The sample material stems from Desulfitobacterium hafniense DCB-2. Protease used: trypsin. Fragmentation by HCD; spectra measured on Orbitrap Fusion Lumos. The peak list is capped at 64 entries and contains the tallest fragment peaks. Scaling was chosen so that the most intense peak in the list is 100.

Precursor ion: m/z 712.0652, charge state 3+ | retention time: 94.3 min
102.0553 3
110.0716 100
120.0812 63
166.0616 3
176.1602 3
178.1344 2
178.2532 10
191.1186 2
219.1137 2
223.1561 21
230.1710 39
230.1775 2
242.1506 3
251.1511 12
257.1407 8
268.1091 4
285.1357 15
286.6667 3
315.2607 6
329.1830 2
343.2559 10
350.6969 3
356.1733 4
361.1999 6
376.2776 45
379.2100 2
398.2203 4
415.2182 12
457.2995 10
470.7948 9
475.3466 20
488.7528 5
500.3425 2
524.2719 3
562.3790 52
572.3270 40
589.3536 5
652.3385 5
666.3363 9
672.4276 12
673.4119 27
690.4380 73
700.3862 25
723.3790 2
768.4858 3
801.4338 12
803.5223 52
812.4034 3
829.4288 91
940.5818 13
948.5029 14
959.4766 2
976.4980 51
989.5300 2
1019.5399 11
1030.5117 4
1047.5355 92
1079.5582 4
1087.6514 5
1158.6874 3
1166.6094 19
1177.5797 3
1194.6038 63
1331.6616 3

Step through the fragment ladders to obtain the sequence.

The uncharged mass of the precursor at m/z 712.0652 (3+) is 2133.174 Da.

y series read C-terminus first; origin at water plus a proton (19.018):
y1 376.2776: +357.2598 = K(+229.16)
y2 475.3466: +99.0690 = V
y3 562.3790: +87.0324 = S
y4 690.4380: +128.0590 = Q
y5 803.5223: +113.0843 = L/I
y6 940.5818: +137.0595 = H
y7 1087.6514: +147.0696 = F
y8 1158.6874: +71.0360 = A
Difference between MH+ and the last y ion: 975.49 = a gap (residues unknown)

b ladder, read from the N-terminal end, beginning with a proton (1.007):
b1 343.2559: +342.2486 = L/I with the terminal +229.16
b2 457.2995: +114.0436 = N
b3 572.3270: +115.0275 = D
b4 700.3862: +128.0592 = Q
b5 829.4288: +129.0426 = E
b6 976.4980: +147.0692 = F
b7 1047.5355: +71.0375 = A
b8 1194.6038: +147.0683 = F
b9 1331.6616: +137.0578 = H

Calculated mass 2133.162 Da; matched peptide [TMT6plex]-LNDQEFAFHIQSVK[TMT6plex]. Telling L from I takes more than these masses.

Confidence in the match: near certain
Annotation: 376.28 [y1], 475.35 [y2], 562.38 [y3], 690.44 [y4], 803.52 [y5], 940.58 [y6], 470.79 [y6²⁺], 1087.65 [y7], 1158.69 [y8], 343.26 [b1], 457.30 [b2], 572.33 [b3], 700.39 [b4], 829.43 [b5], 976.50 [b6], 1047.54 [b7], 1194.60 [b8], 1331.66 [b9], 666.34 [b9²⁺], 672.43 [y4-H2O], 673.41 [y4-NH3], 812.40 [b5-NH3], 959.48 [b6-NH3], 1030.51 [b7-NH3], 1177.58 [b8-NH3], 315.26 [a1], 801.43 [a5], 948.50 [a6], 1019.54 [a7], 1166.61 [a8], 191.12 [FA-CO internal], 219.11 [FA internal], 223.16 [HI-CO internal], 242.15 [IQ internal], 251.15 [HI internal], 257.14 [FH-CO internal], 285.14 [FH internal], 329.18 [IQS internal], 356.17 [AFH internal], 379.21 [HIQ internal], 398.22 [FHI internal], 102.06 [Imm-E], 110.07 [Imm-H], 120.08 [Imm-F], 230.17 [intact tag]